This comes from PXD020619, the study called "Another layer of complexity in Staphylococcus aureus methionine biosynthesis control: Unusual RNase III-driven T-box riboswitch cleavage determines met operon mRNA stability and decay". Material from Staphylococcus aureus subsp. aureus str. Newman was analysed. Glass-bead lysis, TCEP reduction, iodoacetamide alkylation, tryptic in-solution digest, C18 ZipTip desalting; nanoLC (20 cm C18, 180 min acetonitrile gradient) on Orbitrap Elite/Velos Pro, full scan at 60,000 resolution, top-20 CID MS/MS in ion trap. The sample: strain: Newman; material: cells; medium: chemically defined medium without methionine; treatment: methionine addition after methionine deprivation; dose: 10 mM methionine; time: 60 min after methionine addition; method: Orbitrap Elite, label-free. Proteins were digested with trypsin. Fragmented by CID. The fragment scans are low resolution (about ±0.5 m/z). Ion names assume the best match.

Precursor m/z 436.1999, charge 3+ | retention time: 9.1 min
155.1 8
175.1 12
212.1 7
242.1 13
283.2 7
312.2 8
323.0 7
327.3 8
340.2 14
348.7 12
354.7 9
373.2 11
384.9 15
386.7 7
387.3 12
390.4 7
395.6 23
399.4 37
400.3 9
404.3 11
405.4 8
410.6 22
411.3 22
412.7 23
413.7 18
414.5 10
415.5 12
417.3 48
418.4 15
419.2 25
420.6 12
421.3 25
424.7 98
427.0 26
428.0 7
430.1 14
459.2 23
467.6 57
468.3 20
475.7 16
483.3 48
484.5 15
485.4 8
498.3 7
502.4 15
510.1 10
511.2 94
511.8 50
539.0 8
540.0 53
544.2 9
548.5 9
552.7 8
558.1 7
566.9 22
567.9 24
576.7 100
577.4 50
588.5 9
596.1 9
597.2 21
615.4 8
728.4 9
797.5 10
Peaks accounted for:
m/z 175.1: y1
m/z 312.2: y2
m/z 459.2: y3
m/z 797.5: y6
m/z 399.4: y6^2
m/z 467.6: y7^2
m/z 511.2: y8^2
m/z 576.7: y9^2
m/z 417.3: y10^3
m/z 155.1: b2
m/z 373.2: b4
m/z 510.1: b5
m/z 424.7: b8^2
m/z 498.3: b9^2
m/z 566.9: b10^2
m/z 390.4: y6-18^2
Peptide call: GPMSHGSH(+57.02)FHR - moderate
Measured neutral mass: 1305.578 Da